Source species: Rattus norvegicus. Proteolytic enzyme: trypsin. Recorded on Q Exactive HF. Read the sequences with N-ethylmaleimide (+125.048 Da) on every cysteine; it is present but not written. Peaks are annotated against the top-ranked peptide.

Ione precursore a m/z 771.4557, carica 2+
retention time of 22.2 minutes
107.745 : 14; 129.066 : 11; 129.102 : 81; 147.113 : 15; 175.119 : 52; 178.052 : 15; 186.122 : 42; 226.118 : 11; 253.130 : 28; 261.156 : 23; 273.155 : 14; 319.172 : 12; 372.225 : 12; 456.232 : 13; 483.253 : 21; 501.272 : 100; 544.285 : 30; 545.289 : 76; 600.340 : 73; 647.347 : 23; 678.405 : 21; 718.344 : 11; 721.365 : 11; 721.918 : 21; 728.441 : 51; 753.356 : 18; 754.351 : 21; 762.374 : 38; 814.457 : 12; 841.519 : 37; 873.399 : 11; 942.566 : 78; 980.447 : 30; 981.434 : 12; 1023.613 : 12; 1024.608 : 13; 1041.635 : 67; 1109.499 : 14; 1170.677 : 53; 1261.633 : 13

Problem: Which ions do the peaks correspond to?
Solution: 175.12 [y1] | 728.44 [y7] | 841.52 [y8] | 1170.68 [y11] | 678.41 [y13^2+] | 721.92 [y14^2+] | 372.23 [b4] | 501.27 [b5] | 600.34 [b6] | 814.46 [b8] | 942.57 [b9] | 1041.64 [b10] | 226.12 [b3-H2O] | 483.25 [b5-H2O] | 1023.61 [b10-H2O] | 1024.61 [b10-NH3] | 129.07 [int(AG)] | 186.12 [int(GK)] | 273.16 [int(SGK)]

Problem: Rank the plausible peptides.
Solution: {"VSGKEVTIKVPAGTR": 0.99}